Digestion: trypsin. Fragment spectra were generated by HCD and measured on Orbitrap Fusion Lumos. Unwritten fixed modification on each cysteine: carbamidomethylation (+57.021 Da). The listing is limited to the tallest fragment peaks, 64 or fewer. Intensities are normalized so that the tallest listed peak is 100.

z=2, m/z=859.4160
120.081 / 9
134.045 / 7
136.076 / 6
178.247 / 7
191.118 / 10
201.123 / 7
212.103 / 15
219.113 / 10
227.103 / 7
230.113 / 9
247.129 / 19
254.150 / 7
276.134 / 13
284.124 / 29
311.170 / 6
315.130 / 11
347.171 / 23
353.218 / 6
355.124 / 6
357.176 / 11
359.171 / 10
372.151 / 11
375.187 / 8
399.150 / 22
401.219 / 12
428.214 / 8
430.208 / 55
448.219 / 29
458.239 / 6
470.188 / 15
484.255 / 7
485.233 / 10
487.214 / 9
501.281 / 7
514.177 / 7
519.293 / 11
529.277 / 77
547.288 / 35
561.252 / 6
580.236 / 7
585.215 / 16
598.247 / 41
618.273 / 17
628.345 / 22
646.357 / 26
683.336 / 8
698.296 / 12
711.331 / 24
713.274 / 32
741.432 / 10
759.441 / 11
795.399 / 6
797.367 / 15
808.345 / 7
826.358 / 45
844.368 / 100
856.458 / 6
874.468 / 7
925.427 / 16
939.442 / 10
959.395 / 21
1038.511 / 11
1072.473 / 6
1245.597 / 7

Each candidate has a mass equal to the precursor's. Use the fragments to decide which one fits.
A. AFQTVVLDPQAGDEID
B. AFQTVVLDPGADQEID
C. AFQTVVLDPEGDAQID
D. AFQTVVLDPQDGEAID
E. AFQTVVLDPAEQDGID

Select C (AFQTVVLDPEGDAQID). Matched b and y ions stand at 12 for A, 12 for B, 15 for C, 12 for D and 12 for E.

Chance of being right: 99%
Fragment assignments: 120.08 imm F, 134.05 y1, 191.12 a2, 201.12 int TV, 212.10 int QT-H2O, 219.11 b2, 227.10 int PE, 230.11 int QT, 247.13 y2, 276.13 int FQ, 284.12 int PEG, 315.13 int DAQ, 347.17 b3, 357.18 y3-H2O, 372.15 int GDAQ, 375.19 y3, 399.15 int DPEG, 428.21 y4-H2O, 430.21 b4-H2O, 448.22 b4, 470.19 int PEGDA, 519.29 a5, 529.28 b5-H2O, 547.29 b5, 561.25 y5, 598.25 int PEGDAQ, 618.27 y6, 628.35 b6-H2O, 646.36 b6, 741.43 b7-H2O, 759.44 b7, 826.36 y8-H2O, 844.37 y8, 856.46 b8-H2O, 874.47 b8, 959.40 y9, 1072.47 y10